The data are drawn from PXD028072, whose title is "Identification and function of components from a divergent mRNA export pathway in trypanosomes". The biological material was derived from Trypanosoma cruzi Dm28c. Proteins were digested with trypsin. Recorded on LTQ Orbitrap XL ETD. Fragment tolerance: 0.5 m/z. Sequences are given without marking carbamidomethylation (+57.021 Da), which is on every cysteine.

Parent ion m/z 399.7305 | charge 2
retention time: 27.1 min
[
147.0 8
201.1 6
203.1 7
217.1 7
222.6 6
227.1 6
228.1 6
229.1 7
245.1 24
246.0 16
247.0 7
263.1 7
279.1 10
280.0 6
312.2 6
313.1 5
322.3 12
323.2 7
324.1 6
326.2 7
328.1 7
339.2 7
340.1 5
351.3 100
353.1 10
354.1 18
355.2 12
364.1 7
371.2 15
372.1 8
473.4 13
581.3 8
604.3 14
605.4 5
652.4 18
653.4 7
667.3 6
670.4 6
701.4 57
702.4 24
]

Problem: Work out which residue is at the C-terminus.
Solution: Lysine [K].

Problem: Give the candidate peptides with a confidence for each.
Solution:
  PPMLAAAK (0.99)

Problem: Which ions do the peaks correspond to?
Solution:
473.4 y5+
604.3 y6+
701.4 y7+
351.3 y7++
326.2 b3+
581.3 b6+
652.4 b7+
201.1 y2-NH3+
605.4 y6+ isotope
653.4 b7+ isotope
702.4 y7+ isotope

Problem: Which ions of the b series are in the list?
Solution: b3, b6 and b7.

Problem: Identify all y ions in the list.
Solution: y5, y6 and y7.